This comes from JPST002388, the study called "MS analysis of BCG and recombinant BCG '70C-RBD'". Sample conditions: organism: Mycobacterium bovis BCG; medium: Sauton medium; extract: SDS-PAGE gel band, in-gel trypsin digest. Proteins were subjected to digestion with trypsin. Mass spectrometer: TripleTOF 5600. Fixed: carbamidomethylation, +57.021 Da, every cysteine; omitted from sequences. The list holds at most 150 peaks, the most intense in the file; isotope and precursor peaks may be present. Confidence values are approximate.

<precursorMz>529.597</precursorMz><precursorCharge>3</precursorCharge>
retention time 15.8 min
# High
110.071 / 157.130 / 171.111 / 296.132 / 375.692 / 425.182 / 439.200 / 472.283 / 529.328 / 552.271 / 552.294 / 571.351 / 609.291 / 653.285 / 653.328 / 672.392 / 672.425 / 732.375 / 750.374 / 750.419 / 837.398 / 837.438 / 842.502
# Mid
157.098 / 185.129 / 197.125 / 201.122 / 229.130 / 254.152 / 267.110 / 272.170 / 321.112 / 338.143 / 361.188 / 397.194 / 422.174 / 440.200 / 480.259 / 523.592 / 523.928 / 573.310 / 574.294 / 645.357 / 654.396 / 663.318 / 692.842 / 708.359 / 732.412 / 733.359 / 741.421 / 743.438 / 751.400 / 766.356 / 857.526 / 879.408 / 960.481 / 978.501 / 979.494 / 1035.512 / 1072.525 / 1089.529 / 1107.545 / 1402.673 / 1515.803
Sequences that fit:
#1 ALTGHEVEPTLTM(diox)R (probable, 85%)
#2 another sequence or form (outside chance, 15%)
Share of listed intensity explained: 50%; Backbone bonds with an ion: 9 of 13; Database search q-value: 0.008; Observed mass: 1585.769 Da; Order taken from the database: A1-L2, T3-H5, M13-R14
Annotated peaks: imm H = 110.07, a2 = 157.13, b2 = 185.13, internal HE = 267.11, internal TGH = 296.13, y2 = 338.14, y6^2+ = 375.69, y3-NH3 = 422.17, y3 = 439.20, y3 isotope = 440.20, b5 = 480.26, parent-H2O^3+ = 523.59, parent-H2O^3+ isotope = 523.93, y4 = 552.27, b6 = 609.29, y5 = 653.33, y12-H2O^2+ = 692.84, b7 = 708.36, y6-H2O = 732.38, y6-NH3 = 733.36, y6 = 750.37, b8 = 837.40, y7 = 879.41, y8-H2O = 960.48, y8 = 978.50, b10 = 1035.51, y9-H2O = 1089.53, y9 = 1107.55, y12 = 1402.67